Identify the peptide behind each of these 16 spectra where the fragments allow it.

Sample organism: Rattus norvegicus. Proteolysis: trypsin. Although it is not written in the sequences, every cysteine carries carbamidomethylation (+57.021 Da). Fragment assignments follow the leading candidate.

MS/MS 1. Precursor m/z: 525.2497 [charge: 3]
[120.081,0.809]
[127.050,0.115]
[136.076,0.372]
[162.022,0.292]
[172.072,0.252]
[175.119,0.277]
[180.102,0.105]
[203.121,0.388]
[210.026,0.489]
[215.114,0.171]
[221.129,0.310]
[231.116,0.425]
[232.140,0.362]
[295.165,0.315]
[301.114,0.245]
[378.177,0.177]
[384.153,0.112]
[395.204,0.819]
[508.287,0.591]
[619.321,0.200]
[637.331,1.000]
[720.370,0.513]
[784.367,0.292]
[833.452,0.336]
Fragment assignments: y1+ (175.119); y2+ (232.140); y3+ (395.204); y4+ (508.287); y5+ (637.331); y6+ (784.367); b2+ (172.072); b3+ (301.114); y2-NH3+ (215.114); y3-NH3+ (378.177); y5-H2O+ (619.321); y6-CH4SO+ (720.370); y7-CH4SO+ (833.452); b4-H2O+ (384.153); immonium F (120.081); immonium Y (136.076)
Top hit: NGETFQLM(ox)ELYGR
Assignment confidence: 0.99
Also possible: none

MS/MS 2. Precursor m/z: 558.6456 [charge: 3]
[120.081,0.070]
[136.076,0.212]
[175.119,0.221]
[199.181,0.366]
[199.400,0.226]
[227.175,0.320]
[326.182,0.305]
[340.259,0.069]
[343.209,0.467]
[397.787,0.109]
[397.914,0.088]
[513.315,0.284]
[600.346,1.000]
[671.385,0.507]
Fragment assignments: y1+ (175.119); y3+ (343.209); y5+ (513.315); y6+ (600.346); y7+ (671.385); b2+ (227.175); b3+ (340.259); y3-NH3+ (326.182); a2+ (199.181); immonium Y (136.076)
Top hit: LLIYEGSNLASGIPAR
Assignment confidence: 0.90
Also possible: none

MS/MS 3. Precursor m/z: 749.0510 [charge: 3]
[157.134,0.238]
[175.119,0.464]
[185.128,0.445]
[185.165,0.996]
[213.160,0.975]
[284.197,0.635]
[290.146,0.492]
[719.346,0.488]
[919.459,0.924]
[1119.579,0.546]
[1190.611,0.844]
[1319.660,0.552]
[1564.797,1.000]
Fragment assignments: y1+ (175.119); y2+ (290.146); y5+ (719.346); y7+ (919.459); y9+ (1119.579); y10+ (1190.611); y11+ (1319.660); b2+ (213.160); b3+ (284.197); a2+ (185.165); IA-CO internal (157.134); IA internal (185.128)
Top hit: VIALEDGDLEATVTVWKDDR
Assignment confidence: 0.90
Also possible: none

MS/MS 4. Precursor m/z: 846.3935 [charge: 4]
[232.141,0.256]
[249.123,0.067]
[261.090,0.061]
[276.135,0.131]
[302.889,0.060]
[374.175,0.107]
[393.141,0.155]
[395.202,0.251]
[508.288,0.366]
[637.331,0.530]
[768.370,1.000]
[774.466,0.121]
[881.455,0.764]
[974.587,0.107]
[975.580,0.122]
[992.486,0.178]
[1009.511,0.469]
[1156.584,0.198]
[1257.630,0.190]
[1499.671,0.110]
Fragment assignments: y2+ (232.141); y3+ (395.202); y4+ (508.288); y5+ (637.331); y6+ (768.370); y7+ (881.455); y8+ (1009.511); y9+ (1156.584); y10+ (1257.630); y17++ (992.486); TF internal (249.123); ME internal (261.090); FQ internal (276.135); LME internal (374.175); YDN internal (393.141)
Top hit: TDYDNYVMFHLVNVNNGETFQLMELYGR
Assignment confidence: 0.90
Also possible: none

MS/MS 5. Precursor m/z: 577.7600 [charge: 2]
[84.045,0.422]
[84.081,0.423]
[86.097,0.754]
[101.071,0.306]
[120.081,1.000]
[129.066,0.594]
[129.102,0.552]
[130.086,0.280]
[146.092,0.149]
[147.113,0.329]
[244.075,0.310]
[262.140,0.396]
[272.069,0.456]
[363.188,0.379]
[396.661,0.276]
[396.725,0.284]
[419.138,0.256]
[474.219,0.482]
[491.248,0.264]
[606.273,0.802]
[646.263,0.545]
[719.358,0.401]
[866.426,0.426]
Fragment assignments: y1+ (147.113); y2+ (262.140); y3+ (363.188); y4+ (491.248); y5+ (606.273); y6+ (719.358); y7+ (866.426); y1-H2O+ (129.102); y1-NH3+ (130.086); y4-NH3+ (474.219); b2-NH3+ (272.069); b3-NH3+ (419.138); b5-H2O+ (646.263); a1+ (101.071); immonium Q-NH3 (84.045); immonium K-NH3 (84.081); immonium L/I (86.097); immonium F (120.081)
Top hit: QCFLDQTDK
Assignment confidence: 0.99
Also possible: none

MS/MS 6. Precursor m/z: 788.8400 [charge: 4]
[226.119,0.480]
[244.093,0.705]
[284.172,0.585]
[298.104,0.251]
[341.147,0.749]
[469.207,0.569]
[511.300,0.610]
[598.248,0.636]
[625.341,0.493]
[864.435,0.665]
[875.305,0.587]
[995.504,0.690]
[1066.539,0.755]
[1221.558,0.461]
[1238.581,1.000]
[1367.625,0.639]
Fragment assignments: y2+ (284.172); y5+ (511.300); y6+ (625.341); y9+ (995.504); y10+ (1066.539); y12+ (1238.581); y13+ (1367.625); b8+ (875.305); y8-NH3+ (864.435); y12-NH3+ (1221.558); b3-NH3+ (298.104); PQ internal (226.119); NE internal (244.093); PQD internal (341.147); PQDQ internal (469.207); PQDQE internal (598.248)
Top hit: ANEDDENSPQDQEALEEGDANQQNGGIHK
Assignment confidence: 0.90
Also possible: none

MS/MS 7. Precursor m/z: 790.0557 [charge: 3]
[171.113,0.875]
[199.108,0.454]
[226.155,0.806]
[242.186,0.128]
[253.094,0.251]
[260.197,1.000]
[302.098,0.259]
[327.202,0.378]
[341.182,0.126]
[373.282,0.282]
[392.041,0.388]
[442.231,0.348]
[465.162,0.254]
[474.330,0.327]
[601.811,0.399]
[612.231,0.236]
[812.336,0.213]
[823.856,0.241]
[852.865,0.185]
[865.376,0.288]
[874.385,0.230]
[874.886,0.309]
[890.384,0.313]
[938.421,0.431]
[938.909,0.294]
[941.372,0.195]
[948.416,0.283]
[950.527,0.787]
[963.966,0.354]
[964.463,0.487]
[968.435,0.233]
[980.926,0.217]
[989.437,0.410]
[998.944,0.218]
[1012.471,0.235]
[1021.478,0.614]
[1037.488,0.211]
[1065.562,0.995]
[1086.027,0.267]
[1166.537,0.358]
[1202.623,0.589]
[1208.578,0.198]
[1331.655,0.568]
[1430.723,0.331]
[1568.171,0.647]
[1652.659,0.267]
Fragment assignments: y2+ (260.197); y3+ (373.282); y4+ (474.330); y9+ (950.527); y10+ (1065.562); y11+ (1202.623); y11++ (601.811); y12+ (1331.655); y13+ (1430.723); y17++ (963.966); y18++ (1021.478); b2+ (199.108); b3+ (327.202); b4+ (442.231); b8+ (938.421); b9+ (1037.488); b10+ (1166.537); b15++ (823.856); b16++ (874.385); y2-H2O+ (242.186); y18-H2O++ (1012.471); b16-H2O++ (865.376); b17-H2O++ (938.909); b18-H2O++ (989.437); a2+ (171.113); PK internal (226.155); HD internal (253.094); DGE internal (302.098); PKD internal (341.182); DGEY internal (465.162); b16++ M+1 (874.886); y17++ M+1 (964.463)
Top hit: TPKDGEYFVEHDGGNTFTILK
Assignment confidence: 0.99
Also possible: none

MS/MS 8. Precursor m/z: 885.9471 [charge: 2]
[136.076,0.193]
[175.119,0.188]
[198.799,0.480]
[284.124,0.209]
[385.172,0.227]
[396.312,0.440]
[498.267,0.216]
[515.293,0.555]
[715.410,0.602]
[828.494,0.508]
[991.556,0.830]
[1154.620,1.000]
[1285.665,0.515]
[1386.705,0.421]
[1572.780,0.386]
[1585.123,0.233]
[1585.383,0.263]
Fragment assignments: y1+ (175.119); y5+ (515.293); y7+ (715.410); y8+ (828.494); y9+ (991.556); y10+ (1154.620); y11+ (1285.665); y12+ (1386.705); y14+ (1572.780); b4+ (385.172); y5-NH3+ (498.267); PGE internal (284.124); immonium Y (136.076)
Top hit: TPGETMYYISLPGSVR
Assignment confidence: 0.90
Also possible: none

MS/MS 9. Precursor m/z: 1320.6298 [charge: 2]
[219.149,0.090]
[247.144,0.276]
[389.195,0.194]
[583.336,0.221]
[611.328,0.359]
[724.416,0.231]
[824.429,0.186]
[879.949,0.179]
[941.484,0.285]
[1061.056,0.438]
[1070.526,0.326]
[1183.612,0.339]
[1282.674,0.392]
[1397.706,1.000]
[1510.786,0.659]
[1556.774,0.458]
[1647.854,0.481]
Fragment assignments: no assignments
Top hit: unassigned

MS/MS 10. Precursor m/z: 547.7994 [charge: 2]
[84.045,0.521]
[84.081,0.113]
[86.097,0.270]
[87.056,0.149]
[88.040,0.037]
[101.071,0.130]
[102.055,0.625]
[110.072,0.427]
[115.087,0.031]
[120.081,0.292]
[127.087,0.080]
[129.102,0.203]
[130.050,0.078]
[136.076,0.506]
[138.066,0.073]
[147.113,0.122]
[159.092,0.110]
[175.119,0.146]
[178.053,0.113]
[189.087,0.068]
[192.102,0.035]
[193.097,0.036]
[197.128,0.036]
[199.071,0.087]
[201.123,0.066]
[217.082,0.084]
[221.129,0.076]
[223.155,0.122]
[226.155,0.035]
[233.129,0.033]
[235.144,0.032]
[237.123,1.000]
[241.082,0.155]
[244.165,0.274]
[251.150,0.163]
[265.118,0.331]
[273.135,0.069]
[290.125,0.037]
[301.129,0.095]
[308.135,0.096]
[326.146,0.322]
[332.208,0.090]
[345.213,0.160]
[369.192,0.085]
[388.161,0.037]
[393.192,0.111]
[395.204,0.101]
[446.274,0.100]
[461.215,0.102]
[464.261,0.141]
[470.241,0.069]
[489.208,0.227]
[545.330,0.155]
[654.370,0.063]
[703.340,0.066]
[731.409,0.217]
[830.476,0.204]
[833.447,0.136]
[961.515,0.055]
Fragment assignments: y1+ (147.113); y2+ (244.165); y3+ (345.213); y5+ (545.330); y6+ (731.409); y7+ (830.476); b2+ (265.118); y1-H2O+ (129.102); y2-H2O+ (226.155); a2+ (237.123); immonium K-NH3 (84.081); immonium Y (136.076); immonium W (159.092)
Top hit: TYVWTVTPK
Assignment confidence: 0.90
Also possible: none

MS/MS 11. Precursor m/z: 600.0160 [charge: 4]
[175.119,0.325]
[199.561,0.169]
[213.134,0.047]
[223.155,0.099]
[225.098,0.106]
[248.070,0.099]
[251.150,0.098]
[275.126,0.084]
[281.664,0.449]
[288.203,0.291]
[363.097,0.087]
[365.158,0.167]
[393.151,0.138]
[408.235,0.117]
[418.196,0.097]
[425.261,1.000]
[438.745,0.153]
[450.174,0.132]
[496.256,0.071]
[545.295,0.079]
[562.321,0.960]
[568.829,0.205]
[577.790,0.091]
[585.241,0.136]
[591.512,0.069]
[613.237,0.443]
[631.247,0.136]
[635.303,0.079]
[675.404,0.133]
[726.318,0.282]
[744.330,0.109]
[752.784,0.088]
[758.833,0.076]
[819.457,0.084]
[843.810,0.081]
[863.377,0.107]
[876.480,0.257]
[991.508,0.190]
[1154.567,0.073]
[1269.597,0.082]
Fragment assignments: y1+ (175.119); y2+ (288.203); y3+ (425.261); y3++ (213.134); y4+ (562.321); y4++ (281.664); y5+ (675.404); y7+ (819.457); y8+ (876.480); y8++ (438.745); y9+ (991.508); y9++ (496.256); y10+ (1154.567); y10++ (577.790); y11+ (1269.597); y11++ (635.303); y13++ (758.833); b6+ (631.247); b7+ (744.330); y3-NH3+ (408.235); y4-NH3+ (545.295); b4-H2O+ (393.151); b5-H2O+ (450.174); b6-H2O+ (613.237); b7-H2O+ (726.318); b8-H2O+ (863.377); IH-CO internal (223.155); SH internal (225.098); SC internal (248.070); IH internal (251.150); HH internal (275.126); SCD internal (363.097)
Top hit: EGSHGYIHSCDYDGGSIHHIR
Assignment confidence: 0.99
Also possible: none

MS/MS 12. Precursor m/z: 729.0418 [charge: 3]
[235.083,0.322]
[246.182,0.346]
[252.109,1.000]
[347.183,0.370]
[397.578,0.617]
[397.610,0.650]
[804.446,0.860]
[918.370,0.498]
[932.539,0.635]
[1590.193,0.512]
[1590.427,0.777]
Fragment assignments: y2+ (246.182); y8+ (804.446); y9+ (932.539); b2+ (252.109); b7+ (918.370); b2-NH3+ (235.083); b3-H2O+ (347.183)
Top hit: HNLYTCEVVHKTSSSPVVK
Assignment confidence: 0.90
Also possible: none

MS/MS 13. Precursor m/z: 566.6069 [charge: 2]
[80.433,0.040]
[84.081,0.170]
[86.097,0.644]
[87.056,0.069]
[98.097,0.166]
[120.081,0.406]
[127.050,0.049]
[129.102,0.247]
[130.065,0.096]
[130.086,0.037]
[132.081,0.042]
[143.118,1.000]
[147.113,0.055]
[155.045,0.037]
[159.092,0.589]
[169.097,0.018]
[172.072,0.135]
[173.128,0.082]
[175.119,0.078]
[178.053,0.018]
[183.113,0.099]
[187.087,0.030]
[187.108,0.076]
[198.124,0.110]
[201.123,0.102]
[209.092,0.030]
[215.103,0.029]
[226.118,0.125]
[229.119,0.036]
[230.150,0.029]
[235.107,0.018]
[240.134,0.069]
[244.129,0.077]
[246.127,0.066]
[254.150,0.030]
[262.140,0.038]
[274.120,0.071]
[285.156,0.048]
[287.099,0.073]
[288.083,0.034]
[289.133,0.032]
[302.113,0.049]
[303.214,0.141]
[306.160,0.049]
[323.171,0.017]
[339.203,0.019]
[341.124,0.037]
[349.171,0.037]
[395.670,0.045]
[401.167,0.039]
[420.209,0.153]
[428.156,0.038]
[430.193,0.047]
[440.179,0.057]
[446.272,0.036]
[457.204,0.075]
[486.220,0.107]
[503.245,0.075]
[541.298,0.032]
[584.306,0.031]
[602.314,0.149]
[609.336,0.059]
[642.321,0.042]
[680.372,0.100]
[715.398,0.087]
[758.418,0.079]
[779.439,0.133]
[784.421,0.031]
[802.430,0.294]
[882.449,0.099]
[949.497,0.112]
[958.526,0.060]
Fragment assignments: no assignments
Top hit: no confident match

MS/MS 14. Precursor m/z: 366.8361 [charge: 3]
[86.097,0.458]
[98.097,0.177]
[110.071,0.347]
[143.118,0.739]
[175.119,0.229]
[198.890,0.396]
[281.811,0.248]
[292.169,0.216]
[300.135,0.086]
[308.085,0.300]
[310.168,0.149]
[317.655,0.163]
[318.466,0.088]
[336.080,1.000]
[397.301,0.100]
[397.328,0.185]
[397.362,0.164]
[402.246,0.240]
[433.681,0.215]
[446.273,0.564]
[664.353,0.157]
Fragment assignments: no assignments
Top hit: no reliable match

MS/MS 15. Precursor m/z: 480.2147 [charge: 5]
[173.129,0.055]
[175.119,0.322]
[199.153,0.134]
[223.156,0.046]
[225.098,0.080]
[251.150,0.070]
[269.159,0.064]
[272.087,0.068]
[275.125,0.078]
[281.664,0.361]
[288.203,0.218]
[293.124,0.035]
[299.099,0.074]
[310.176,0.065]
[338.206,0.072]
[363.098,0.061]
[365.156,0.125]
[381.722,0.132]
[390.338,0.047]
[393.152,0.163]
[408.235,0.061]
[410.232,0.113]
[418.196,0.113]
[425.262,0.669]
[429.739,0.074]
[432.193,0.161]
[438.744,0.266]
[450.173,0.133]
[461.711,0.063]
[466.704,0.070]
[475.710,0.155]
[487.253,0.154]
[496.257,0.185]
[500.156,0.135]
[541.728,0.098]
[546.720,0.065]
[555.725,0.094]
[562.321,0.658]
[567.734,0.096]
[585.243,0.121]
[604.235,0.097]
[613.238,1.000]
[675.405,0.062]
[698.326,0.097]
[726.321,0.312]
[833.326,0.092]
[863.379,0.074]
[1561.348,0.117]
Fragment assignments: y1+ (175.119); y2+ (288.203); y3+ (425.262); y4+ (562.321); y4++ (281.664); y5+ (675.405); y5++ (338.206); y6++ (381.722); y7++ (410.232); y8++ (438.744); y9++ (496.257); y3-NH3+ (408.235); y8-H2O++ (429.739); y9-H2O++ (487.253); b4-H2O+ (393.152); b5-H2O+ (450.173); b6-H2O+ (613.238); b7-H2O+ (726.321); b8-H2O+ (863.379); b8-H2O++ (432.193); b9-H2O++ (475.710); b10-H2O++ (555.725); IH-CO internal (223.156); SH internal (225.098); IH internal (251.150); HH internal (275.125); SCD internal (363.098); HSCD internal (500.156)
Top hit: EGSHGYIHSCDYDGGSIHHIR
Assignment confidence: 0.90
Also possible: none

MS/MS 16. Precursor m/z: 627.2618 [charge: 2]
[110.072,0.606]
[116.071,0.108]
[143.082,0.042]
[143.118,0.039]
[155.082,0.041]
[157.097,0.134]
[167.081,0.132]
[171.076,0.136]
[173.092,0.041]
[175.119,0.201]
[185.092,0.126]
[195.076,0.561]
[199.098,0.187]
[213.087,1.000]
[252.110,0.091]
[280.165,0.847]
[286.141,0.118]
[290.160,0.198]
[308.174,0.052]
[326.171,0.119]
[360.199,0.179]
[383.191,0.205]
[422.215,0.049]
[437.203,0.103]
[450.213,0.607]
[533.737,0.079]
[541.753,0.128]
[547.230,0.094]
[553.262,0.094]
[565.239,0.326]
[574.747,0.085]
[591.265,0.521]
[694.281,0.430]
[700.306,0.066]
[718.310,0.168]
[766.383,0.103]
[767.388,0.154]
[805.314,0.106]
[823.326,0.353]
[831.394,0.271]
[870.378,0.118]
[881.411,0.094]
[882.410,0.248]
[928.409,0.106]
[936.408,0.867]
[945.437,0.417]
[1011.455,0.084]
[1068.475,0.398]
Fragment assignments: no assignments
Top hit: no peptide assigned